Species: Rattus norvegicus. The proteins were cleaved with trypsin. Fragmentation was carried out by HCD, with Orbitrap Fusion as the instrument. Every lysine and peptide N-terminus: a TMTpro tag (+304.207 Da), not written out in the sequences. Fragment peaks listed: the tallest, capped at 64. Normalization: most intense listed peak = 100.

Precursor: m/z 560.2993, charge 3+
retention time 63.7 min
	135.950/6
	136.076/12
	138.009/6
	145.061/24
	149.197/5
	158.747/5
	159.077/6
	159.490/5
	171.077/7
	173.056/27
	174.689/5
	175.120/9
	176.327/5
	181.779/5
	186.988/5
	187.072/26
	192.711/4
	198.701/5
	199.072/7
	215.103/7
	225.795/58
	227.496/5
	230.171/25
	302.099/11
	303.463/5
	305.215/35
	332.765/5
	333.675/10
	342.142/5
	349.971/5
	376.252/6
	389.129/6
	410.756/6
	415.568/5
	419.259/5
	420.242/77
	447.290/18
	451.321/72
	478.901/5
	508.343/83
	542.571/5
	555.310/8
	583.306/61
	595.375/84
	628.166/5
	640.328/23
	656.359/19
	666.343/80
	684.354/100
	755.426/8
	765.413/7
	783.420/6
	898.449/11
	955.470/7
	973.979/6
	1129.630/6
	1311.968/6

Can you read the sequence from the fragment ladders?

The 3+ precursor at m/z 560.2993 corresponds to a neutral mass of 1677.876 Da.

y series (read from the C-terminus; start 19.018, water plus a proton):
y1 451.321: +432.303 = K(+304.21)
y2 508.343: +57.022 = G
y3 595.375: +87.032 = S
MH+ exceeds the last y ion by 1083.51, corresponding to an unresolved gap

b series, read from the N-terminus, starting from a proton (1.007):
b1 420.242: +419.235 = D with the terminal +304.21
b2 583.306: +163.064 = Y
b3 684.354: +101.048 = T
b4 783.420: +99.066 = V
b5 898.449: +115.029 = D
b6 955.470: +57.021 = G

Given the precursor mass, the b ion at 955.470 and the y ion at 595.375 break bonds that are 129.05 apart: E

The matched sequence, DYTVDGESGK, has a theoretical mass of 1677.871 Da.

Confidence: 99%
Fragment matches:
684.354	b3
595.375	y3
508.343	y2
666.343	b3-H2O
420.242	b1
451.321	y1
583.306	b2
305.215	tag ion
173.056	internal-DG
187.072	internal-GE
145.061	internal-SG
656.359	a3
136.076	immonium Y
302.099	internal-DGE
898.449	b5
555.310	a2
755.426	a4
765.413	b4-H2O
955.470	b6
215.103	internal-VD
389.129	internal-DGES
159.077	internal-GE-CO
783.420	b4